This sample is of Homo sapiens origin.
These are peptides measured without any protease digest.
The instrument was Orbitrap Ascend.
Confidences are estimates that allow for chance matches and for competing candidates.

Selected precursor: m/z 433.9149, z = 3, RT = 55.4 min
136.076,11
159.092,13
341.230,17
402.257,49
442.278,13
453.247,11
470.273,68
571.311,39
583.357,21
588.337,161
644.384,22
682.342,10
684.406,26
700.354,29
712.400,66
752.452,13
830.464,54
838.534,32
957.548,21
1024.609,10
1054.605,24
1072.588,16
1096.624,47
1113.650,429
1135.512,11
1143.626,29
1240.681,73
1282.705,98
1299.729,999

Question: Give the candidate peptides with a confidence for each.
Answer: RALELEARRW
Match confidence: 99%

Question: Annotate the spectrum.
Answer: 159.09 -> immonium W | 341.23 -> b3 | 442.28 -> a4 | 453.25 -> b4-NH3 | 470.27 -> b4 | 571.31 -> y4-NH3 | 583.36 -> b5 | 588.34 -> y4 | 684.41 -> a6 | 700.35 -> y5-NH3 | 712.40 -> b6 | 830.46 -> y6 | 1072.59 -> y8 | 1143.63 -> y9 | 1299.73 -> precursor

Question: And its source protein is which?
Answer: Tumor necrosis factor alpha-induced protein 2 (TNFAIP2, Q03169), residues 334 to 343.